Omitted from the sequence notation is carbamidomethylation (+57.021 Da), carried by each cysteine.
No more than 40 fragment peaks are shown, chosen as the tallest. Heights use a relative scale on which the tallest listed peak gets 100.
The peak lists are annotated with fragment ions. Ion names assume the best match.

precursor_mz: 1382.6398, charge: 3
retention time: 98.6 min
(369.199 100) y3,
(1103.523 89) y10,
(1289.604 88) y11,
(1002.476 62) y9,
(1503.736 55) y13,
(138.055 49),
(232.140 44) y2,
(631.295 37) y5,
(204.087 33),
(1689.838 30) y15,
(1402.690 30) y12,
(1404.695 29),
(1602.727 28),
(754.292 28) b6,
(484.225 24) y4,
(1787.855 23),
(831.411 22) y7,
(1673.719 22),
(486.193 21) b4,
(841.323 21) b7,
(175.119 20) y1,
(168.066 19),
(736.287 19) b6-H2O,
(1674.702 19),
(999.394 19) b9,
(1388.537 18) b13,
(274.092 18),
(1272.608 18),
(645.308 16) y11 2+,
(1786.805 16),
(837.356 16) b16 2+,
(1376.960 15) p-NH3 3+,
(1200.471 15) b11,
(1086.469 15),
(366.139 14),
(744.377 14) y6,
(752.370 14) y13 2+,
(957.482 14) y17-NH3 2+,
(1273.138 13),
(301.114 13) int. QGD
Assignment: DNQQMHSSASNGMTLALEQGDQLSVTLWTGNSIFDHGR (99%)
PTMs: none
Elemental formula: C173H269N53O62S2
Calculated mass: 4144.8967 Da
Mass error: +0.2 ppm
Backbone bonds with an ion: 20 of 37
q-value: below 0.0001
Protein match: C1q domain-containing protein (LOC127368403, A0A8C4E9R9)
Position in protein: 133-170
Organism: Dicentrarchus labrax
Order not shown by the fragments: D1-Q4, M5-H6, S8-A9, S10-N11, G12-M13, T14-A16, L17-L23, S24-V25, G30-N31

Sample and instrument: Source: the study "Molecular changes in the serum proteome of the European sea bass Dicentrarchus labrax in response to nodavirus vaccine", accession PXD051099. Species of origin: Dicentrarchus labrax. Recorded for this sample: material: blood serum. Proteolysis: trypsin. Run on Orbitrap Exploris 480.